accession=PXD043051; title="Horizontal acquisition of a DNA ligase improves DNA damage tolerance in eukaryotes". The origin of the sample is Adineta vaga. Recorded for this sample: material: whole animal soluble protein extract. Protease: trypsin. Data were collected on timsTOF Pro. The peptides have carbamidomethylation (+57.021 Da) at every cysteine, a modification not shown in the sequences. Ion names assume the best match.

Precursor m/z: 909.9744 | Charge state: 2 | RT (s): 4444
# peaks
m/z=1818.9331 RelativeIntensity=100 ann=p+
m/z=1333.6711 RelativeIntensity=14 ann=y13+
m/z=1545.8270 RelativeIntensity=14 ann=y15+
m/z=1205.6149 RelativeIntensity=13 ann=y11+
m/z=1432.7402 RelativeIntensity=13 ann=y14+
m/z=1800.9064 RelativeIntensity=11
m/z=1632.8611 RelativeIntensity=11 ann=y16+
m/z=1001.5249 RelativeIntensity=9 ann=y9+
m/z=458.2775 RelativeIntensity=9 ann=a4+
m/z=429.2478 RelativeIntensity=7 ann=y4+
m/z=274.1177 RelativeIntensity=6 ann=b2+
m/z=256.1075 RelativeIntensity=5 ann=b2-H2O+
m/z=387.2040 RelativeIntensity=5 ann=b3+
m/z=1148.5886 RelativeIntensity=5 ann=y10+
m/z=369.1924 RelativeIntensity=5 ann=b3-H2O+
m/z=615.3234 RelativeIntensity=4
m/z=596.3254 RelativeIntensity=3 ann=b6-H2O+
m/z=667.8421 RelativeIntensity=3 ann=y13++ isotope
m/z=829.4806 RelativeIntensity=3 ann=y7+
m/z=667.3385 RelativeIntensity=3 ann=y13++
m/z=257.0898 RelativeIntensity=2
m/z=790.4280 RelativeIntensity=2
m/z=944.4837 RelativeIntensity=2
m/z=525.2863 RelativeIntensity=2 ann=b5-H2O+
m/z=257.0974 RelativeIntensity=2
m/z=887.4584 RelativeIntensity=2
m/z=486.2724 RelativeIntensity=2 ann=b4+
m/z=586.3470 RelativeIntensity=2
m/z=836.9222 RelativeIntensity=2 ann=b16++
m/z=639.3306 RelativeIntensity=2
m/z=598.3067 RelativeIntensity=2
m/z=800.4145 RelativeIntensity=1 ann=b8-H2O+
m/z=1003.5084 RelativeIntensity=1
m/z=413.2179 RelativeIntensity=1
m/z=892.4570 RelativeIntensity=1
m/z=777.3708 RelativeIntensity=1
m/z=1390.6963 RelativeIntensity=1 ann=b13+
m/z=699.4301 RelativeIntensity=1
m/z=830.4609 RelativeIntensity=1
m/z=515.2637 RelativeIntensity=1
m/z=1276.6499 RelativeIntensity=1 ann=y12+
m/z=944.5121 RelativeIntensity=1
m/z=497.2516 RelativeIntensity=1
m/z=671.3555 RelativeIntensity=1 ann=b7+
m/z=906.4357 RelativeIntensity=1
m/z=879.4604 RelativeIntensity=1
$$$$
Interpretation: WSLVGAGFGDMLRPANK, probability 0.99
Modified residues: none
Molecular formula: C82H127N23O22S
Error: +5.3 ppm
Intensity explained: 84%
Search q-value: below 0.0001
Precursor neutral mass: 1817.934 Da
Residues the ladder does not order: G9-D10, M11-R13, P14-N16